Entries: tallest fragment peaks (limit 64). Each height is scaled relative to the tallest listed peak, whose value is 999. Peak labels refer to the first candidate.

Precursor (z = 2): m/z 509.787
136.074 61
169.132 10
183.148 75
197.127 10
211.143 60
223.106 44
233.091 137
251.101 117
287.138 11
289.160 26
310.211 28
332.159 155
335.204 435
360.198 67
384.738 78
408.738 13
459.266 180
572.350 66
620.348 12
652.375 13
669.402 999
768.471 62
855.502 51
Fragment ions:
669.402  y7
335.204  y7^2
459.266  y5
332.159  b3-H2O
233.091  b2-H2O
251.101  b2
384.738  y8^2
183.148  int(PI-CO)
360.198  y4
572.350  y6
768.471  y8
136.074  imm. Y
211.143  int(PI)
855.502  y9
223.106  a2
310.211  int(VPI)
289.160  y3
652.375  y7-NH3
197.127  int(VP)
169.132  int(VP-CO)
Rank 1: YSVPIVAGGR
Match confidence: confident, 99%
Molecular formula: C46H75N13O13
Calculated mass: 1017.5607 Da
Backbone bonds with an ion: 7 of 9
Measured neutral mass: 1017.559 Da
Stretches of unproven order: G8-R10

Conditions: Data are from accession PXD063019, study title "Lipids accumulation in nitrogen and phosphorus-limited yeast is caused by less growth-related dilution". The study covers Yarrowia lipolytica and Rhodotorula toruloides. The proteins were cleaved with trypsin. Fragmented by HCD.